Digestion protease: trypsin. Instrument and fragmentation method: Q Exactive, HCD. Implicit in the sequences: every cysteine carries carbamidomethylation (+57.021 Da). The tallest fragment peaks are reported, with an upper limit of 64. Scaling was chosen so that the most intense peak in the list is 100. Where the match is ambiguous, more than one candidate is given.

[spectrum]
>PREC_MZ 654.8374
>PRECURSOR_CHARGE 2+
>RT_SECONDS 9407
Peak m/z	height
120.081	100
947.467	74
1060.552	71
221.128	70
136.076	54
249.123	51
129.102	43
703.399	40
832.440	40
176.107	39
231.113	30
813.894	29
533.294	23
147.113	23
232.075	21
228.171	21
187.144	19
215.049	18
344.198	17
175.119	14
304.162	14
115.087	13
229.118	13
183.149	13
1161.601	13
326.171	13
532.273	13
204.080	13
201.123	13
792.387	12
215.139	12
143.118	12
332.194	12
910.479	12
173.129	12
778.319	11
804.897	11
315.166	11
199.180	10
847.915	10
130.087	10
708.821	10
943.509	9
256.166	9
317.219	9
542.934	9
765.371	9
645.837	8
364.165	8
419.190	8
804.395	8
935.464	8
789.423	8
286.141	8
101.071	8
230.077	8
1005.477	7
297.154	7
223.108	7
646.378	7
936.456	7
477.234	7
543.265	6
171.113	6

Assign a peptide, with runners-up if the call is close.
#1 FTLDEGLSEAVK (99%)

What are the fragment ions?
imm(F) 120.081 | y9 947.467 | y10 1060.552 | a2 221.128 | b2 249.123 | y1-H2O 129.102 | y7 703.399 | y8 832.440 | b2-H2O 231.113 | y5 533.294 | y1 147.113 | y2-H2O 228.171 | int(TL-CO) 187.144 | b3-H2O 344.198 | int(LD) 229.118 | y11 1161.601 | int(LS) 201.123 | int(TL) 215.139 | int(GL-CO) 143.118 | int(LS-CO) 173.129 | y1-NH3 130.087 | y3 317.219 | p-H2O^2 645.837 | y6 646.378 | b4 477.234 | int(GL) 171.113

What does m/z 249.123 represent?
The annotation at m/z 249.123 is b2, which stands for the first 2 residues (FT), charge 1+.

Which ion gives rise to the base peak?
The peak at m/z 120.081 comes from imm(F), that is, the immonium ion of phenylalanine.

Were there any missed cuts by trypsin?
No missed cleavages.